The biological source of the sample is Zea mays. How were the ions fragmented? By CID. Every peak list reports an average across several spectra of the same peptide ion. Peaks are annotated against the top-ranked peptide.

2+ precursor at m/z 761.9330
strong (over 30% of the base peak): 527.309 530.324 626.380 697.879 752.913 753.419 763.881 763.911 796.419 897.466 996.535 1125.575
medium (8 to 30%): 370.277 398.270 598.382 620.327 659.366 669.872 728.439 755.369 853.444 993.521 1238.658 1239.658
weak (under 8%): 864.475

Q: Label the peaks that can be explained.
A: 530.324: y4+ | 659.366: y5+ | 796.419: y6+ | 897.466: y7+ | 996.535: y8+ | 1125.575: y9+ | 1238.658: y10+ | 697.879: y12++ | 398.270: b4+ | 527.309: b5+ | 626.380: b6+ | 864.475: b8+ | 993.521: b9+ | 370.277: a4+ | 598.382: a6+ | 752.913: p-H2O++ | 753.419: p-NH3++ | 1239.658: y10+ iso1

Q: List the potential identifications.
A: KGVLEVTHELLER, 0.99